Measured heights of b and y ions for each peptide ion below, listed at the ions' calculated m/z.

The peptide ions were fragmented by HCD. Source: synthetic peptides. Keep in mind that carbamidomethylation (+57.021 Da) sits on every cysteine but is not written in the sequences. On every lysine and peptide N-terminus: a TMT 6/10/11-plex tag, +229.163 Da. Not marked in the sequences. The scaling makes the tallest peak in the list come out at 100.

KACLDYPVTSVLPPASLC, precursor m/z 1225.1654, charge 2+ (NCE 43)
179.048	38	y1
292.133	14	y2
379.165	6	y3
450.202	2	y4
547.254	23	y5
587.428	36	b1
644.307	67	y6
658.465	14	b2
753.923	5	b9++
818.496	12	b3
931.580	8	b4
1046.607	100	b5
1209.670	24	b6
1306.723	3	b7
1405.791	3	b8

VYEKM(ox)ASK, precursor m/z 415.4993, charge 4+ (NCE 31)
232.158	2	y2++
341.194	2	y4++
376.276	52	y1
463.308	100	y2
489.805	49	b4++
492.302	68	b2
519.823	24	y5++
534.345	65	y3
563.323	5	b5++
584.344	19	y6++
621.345	9	b3
681.380	15	y4

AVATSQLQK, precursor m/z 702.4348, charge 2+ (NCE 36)
301.207	62	b1
376.276	100	y1
400.276	29	b2
471.313	23	b3
504.334	18	y2
572.361	27	b4
787.451	24	b6
832.509	24	y5
900.535	25	b7
933.557	50	y6
1004.594	57	y7
1103.662	48	y8

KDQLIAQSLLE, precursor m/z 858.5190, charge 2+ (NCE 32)
148.060	2	y1
261.145	10	y2
374.229	1	y3
461.261	1	y4
528.845	31	b5++
564.363	26	b6++
587.428	2	b1
589.319	1	y5
628.392	58	b7++
671.908	100	b8++
702.455	9	b2
728.450	49	b9++
784.992	27	b10++
830.514	3	b3
943.598	6	b4
1056.682	9	b5
1127.719	7	b6
1255.777	3	b7
1342.809	2	b8

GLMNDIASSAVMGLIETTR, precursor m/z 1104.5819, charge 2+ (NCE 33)
175.119	32	y1
287.192	16	b1
377.214	14	y3
400.276	35	b2
506.257	6	y4
531.316	23	b3
645.359	15	b4
760.386	100	b5
789.446	12	y7
873.470	26	b6
920.487	12	y8
944.507	23	b7
1019.555	12	y9
1031.539	14	b8
1118.571	8	b9
1177.625	12	y11
1189.608	16	b10
1264.657	30	y12
1288.677	19	b11
1335.694	45	y13
1419.717	9	b12
1448.778	53	y14
1476.739	8	b13
1563.805	13	y15
1589.823	9	b14
1677.848	14	y16
1702.907	5	b15
1808.888	12	y17
1831.949	5	b16

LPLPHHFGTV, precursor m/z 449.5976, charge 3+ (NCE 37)
110.071	43	immonium H
118.086	12	y1
219.134	6	y2
343.254	100	b1
394.255	8	b5++
440.307	8	b2
462.784	13	b6++
536.319	3	b7++
553.391	36	b3
560.283	4	y5
564.829	7	b8++
650.444	2	b4
697.342	1	y6
787.503	27	b5
794.394	2	y7

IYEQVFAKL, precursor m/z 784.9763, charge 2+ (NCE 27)
343.254	80	b1
489.360	21	y2
506.318	25	b2
560.397	21	y3
635.360	33	b3
707.465	38	y4
719.429	100	b8++
763.419	27	b4
806.534	22	y5
862.487	28	b5
934.592	24	y6
1009.556	11	b6
1063.635	16	y7
1080.593	8	b7
1226.698	38	y8

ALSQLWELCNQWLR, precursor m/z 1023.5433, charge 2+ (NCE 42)
175.119	46	y1
288.203	6	y2
301.207	100	b1
414.291	43	b2
474.282	10	y3
501.323	30	b3
629.382	56	b4
716.384	7	y5
742.466	47	b5
876.414	4	y6
928.545	15	b6
989.499	15	y7
1057.588	18	b7
1118.541	8	y8
1304.620	9	y9
1632.795	5	y12

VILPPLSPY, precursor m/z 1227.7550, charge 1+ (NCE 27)
329.239	6	b1
442.323	22	b2
555.407	100	b3
576.303	1	y5
652.460	7	b4
673.356	76	y6
786.440	5	y7
862.596	9	b6
949.628	22	b7

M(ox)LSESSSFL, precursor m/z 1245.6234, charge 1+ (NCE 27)
377.206	74	b1
453.234	2	y4
490.290	62	b2
577.322	47	b3
706.364	100	b4
793.396	69	b5
869.425	8	y8
880.428	69	b6
967.460	88	b7
1114.529	99	b8

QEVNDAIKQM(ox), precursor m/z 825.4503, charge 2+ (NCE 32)
358.229	26	b1
487.271	44	b2
586.340	25	b3
651.370	12	y3
678.898	69	b8++
742.927	77	b9++
764.454	5	y4
815.410	100	b5
835.491	19	y5
886.447	37	b6
950.518	4	y6
999.531	44	b7
1064.561	10	y7
1163.629	7	y8
1292.672	6	y9

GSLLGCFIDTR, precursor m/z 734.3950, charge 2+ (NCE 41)
175.119	23	y1
276.167	100	y2
287.192	5	b1
374.224	17	b2
391.194	3	y3
487.308	22	b3
504.278	1	y4
600.392	14	b4
651.346	1	y5
657.413	13	b5
817.444	16	b6
868.398	4	y7
964.512	7	b7
981.482	3	y8
1077.596	2	b8
1094.566	2	y9
1181.598	1	y10
1192.623	6	b9